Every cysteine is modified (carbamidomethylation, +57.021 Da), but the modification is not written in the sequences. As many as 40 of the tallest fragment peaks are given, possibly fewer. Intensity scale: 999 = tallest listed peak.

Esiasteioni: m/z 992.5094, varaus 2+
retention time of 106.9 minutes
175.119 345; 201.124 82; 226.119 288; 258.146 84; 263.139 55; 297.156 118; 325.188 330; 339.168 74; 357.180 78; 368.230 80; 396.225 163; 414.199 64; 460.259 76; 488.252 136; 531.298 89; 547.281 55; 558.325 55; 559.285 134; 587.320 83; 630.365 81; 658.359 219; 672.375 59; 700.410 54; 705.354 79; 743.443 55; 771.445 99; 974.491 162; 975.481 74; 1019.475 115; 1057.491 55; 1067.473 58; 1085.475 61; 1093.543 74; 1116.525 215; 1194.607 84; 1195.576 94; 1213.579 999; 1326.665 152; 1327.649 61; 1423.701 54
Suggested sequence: APQVYVLPPPEEEMTK[Formyl]K, 30%; alternatively APQVYVLPPPEEEMT[Formyl]KK, 5%; alternatively anything else, 65%
Observed mass: 1983.004 Da
What each peak is (top candidate):
226.119,int. PQ
258.146,int. TK[Formyl]
263.139,int. VY
297.156,b3+
325.188,int. PQV
368.230,a4+
396.225,b4+
488.252,int. PQVY
531.298,a5+
559.285,b5+
587.320,int. PQVYV
630.365,a6+
658.359,b6+
700.410,int. PQVYVL
743.443,a7+
771.445,b7+
1019.475,y8+
1116.525,y9+
1195.576,y10-H2O+
1213.579,y10+
1326.665,y11+

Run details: Digested with trypsin. How were the spectra acquired? On Q Exactive HF, using HCD.